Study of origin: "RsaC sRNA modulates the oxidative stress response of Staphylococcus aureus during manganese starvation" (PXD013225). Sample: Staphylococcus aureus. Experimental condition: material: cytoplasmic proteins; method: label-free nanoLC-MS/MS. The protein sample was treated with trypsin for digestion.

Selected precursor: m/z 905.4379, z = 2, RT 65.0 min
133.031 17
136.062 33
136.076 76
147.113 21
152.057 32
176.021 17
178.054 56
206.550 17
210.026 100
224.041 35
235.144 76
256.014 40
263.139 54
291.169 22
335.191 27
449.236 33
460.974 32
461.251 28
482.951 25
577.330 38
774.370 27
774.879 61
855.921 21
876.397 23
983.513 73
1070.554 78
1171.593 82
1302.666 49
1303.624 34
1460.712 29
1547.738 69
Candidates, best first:
1) VYSGTMTSGSYVKNSTK | 0.99
PTMs: none
Formula: C77H124N20O28S
Bonds covered: 9 of 16
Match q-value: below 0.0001
Labelled peaks: immonium Y at 136.076, y1 at 147.113, a2 at 235.144, b2 at 263.139, y3 at 335.191, y4 at 449.236, y5 at 577.330, y15^2+ at 774.370, y9 at 983.513, y10 at 1070.554, y11 at 1171.593, y14 at 1460.712, y15 at 1547.738